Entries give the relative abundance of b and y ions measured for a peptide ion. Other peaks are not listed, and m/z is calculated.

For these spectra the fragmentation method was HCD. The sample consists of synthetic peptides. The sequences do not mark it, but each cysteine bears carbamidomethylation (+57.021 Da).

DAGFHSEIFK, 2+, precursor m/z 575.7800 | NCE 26
147.113 37 y1
187.071 19 b2
244.093 31 b3
294.181 34 y2
380.703 26 y6^2
391.161 8 b4
407.265 11 y3
429.193 1 b8^2
454.237 22 y7^2
482.748 100 y8^2
518.267 93 y9^2
528.220 18 b5
536.308 4 y4
615.252 5 b6
623.340 37 y5
744.295 21 b7
760.399 59 y6
857.379 37 b8
907.467 7 y7
964.489 20 y8
1004.447 24 b9

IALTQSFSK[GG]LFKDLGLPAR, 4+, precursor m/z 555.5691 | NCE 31
172.108 14 y3^2
175.119 11 y1
185.128 76 b2
246.156 5 y2
298.213 18 b3
343.209 56 y3
399.260 3 b4
435.264 8 y8^2
456.293 6 y4
486.952 4 y12^3
508.798 11 y9^2
513.314 41 y5
527.319 6 b5
535.975 3 y13^3
565.340 9 y10^2
602.340 15 b10^2
607.672 4 y15^3
614.351 3 b6
626.398 14 y6
641.355 34 y16^3
679.049 19 y17^3
682.386 3 b18^3
686.409 10 y11^2
702.728 11 y18^3
729.925 35 y12^2
741.425 23 y7
761.419 4 b7
797.435 5 b13^2
803.459 31 y13^2
846.975 100 y14^2
869.520 6 y8
882.488 4 b15^2
911.005 42 y15^2
961.528 45 y16^2
1016.589 7 y9

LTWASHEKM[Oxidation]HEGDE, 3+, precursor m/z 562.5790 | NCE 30
148.060 5 y1
215.139 22 b2
263.087 2 y2
449.151 3 y4
564.225 5 y9^2
586.210 3 y5
607.741 14 y10^2
643.259 29 y11^2
733.246 2 y6
736.299 100 y12^2
769.838 2 b13^2
786.823 56 y13^2
861.341 3 y7
990.383 3 y8
1127.442 1 y9
1214.474 2 y10

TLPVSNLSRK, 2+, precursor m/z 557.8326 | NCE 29
147.113 4 y1
215.139 8 b2
390.246 1 y3
402.240 1 y7^2
450.767 100 y8^2
503.330 1 y4
507.309 2 y9^2
617.373 2 y5
704.405 14 y6
803.473 3 y7
900.526 29 y8

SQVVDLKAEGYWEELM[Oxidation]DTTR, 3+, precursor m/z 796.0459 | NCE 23
175.119 4 y1
216.098 96 b2
276.167 7 y2
315.166 48 b3
320.142 1 y5^2
376.684 7 y6^2
377.214 7 y3
414.235 12 b4
441.205 3 y7^2
492.241 19 y4
505.727 6 y8^2
529.262 6 b5
595.806 7 b11^2
598.766 25 y9^2
639.277 37 y5
642.346 7 b6
680.298 4 y10^2
688.846 12 b12^2
708.809 1 y11^2
752.361 34 y6
753.367 24 b13^2
770.441 1 b7
817.888 16 b14^2
872.896 10 y14^2
874.430 6 b15^2
881.403 39 y7
929.438 15 y15^2
947.948 3 b16^2
970.520 6 b9
986.951 39 y16^2
1005.462 4 b17^2
1010.446 39 y8
1036.486 91 y17^2
1086.020 100 y18^2
1190.605 24 b11
1196.525 12 y9
1376.684 6 b12
1416.610 1 y11
1505.727 1 b13